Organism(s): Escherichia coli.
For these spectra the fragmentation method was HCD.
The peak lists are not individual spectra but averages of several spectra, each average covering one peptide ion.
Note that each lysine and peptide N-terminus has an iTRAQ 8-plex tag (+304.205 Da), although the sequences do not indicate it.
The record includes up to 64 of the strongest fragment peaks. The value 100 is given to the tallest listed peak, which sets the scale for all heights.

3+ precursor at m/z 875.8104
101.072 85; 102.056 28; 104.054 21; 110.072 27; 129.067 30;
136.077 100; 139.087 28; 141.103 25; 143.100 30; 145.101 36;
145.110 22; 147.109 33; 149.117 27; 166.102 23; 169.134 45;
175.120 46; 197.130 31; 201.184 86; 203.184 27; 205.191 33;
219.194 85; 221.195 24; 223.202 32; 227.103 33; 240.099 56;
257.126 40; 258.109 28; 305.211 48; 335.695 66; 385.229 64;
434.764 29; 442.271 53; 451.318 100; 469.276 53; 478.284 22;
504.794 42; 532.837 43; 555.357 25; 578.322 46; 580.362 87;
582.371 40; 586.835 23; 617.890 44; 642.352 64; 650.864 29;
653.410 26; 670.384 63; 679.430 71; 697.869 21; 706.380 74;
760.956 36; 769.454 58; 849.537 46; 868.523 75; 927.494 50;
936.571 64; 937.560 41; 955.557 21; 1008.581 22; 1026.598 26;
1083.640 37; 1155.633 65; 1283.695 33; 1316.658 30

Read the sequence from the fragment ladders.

Precursor m/z 875.8104 at 3+ works out to 2624.409 Da neutral mass.

y-ion series, C-terminus onward, starting at 19.018 (water plus a proton):
y1 451.318: +432.300 = K(+304.21)
y2 580.362: +129.044 = E
y3 679.430: +99.068 = V
y5 849.537: +170.107 = a gap (could be A + V, or G + L/I, in either order)
y6 936.571: +87.034 = S
y7 1083.640: +147.069 = F
MH+ - last y ion: 1541.78 = residues left unassigned

b series, N-terminal residue first, counted from a proton (1.007):
b1 442.271: +441.264 = H with the terminal +304.21
b2 555.357: +113.086 = L/I
b3 670.384: +115.027 = D
b4 769.454: +99.070 = V
b5 868.523: +99.069 = V
b6 955.557: +87.034 = S
b7 1026.598: +71.041 = A
b8 1155.633: +129.035 = E
b9 1283.695: +128.062 = Q

Given the precursor mass, the b ion at 1283.695 and the y ion at 1083.640 break bonds that are 259.09 apart: a gap (could be M + Q, in either order)

These singly charged ions give only part of the sequence: HLDVVSAEQ<gap 259.09>FS<gap 170.107>VEK. Read L as L or I.

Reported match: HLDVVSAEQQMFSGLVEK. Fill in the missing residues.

259.09 = QM (calculated 259.099)
170.107 = GL (calculated 170.106)
Its calculated mass is 2624.409 Da, and the precursor gives 2624.409.

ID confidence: almost certain, 99%
Labelled peaks: 101.07 (immonium Q) | 102.06 (immonium E) | 104.05 (immonium M) | 110.07 (immonium H) | 240.10 (internal EQ-18) | 257.13 (internal QQ) | 258.11 (internal EQ) | 305.21 (whole tag) | 335.70 (b3(2+)) | 385.23 (b4(2+)) | 434.76 (b5(2+)) | 442.27 (b1) | 451.32 (y1) | 469.28 (b6-18(2+)) | 478.28 (b6(2+)) | 504.79 (b7-18(2+)) | 555.36 (b2) | 578.32 (b8(2+)) | 580.36 (y2) | 642.35 (b9(2+)) | 670.38 (b3) | 679.43 (y3) | 697.87 (b10-17(2+)) | 706.38 (b10(2+)) | 769.45 (b4) | 849.54 (y5) | 868.52 (b5) | 936.57 (y6) | 937.56 (y6 isotope) | 955.56 (b6) | 1008.58 (b7-18) | 1026.60 (b7) | 1083.64 (y7) | 1155.63 (b8) | 1283.70 (b9)